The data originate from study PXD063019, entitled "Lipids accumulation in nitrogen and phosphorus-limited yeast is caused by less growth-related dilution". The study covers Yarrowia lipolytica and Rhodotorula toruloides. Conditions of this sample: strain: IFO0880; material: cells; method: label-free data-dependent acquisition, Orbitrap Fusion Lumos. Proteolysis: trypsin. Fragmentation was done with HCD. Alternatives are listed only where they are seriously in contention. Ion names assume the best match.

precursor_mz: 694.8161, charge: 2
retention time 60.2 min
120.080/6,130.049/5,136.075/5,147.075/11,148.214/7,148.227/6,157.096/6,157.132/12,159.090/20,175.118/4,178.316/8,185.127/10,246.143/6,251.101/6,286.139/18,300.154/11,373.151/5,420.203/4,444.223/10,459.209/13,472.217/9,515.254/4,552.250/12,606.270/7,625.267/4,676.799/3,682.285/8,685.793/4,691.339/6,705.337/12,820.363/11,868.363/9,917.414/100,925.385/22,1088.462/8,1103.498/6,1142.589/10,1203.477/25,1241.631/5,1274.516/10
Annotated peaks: b2 at 157.096, immonium W at 159.090, y1 at 175.118, b3 at 286.139, int GEW at 373.151, y3 at 420.203, a4 at 444.223, y8(2+) at 459.209, b4 at 472.217, y9(2+) at 552.250, y5 at 606.270, y6 at 705.337, y7 at 820.363, y8 at 917.414, y9 at 1103.498
Sequence: VGEWPDVADMNR
Assignment confidence: high, 99%
Other candidates: none close
PTMs: none
Formula: C59H89N17O20S
Monoisotopic mass: 1387.6190 Da
Precursor error: -1.0 ppm
Share of listed intensity explained: 53%
Bonds covered: 8 of 11
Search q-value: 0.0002
Neutral mass: 1387.618 Da
Order taken from the database: V1-G2, A8-D9, M10-N11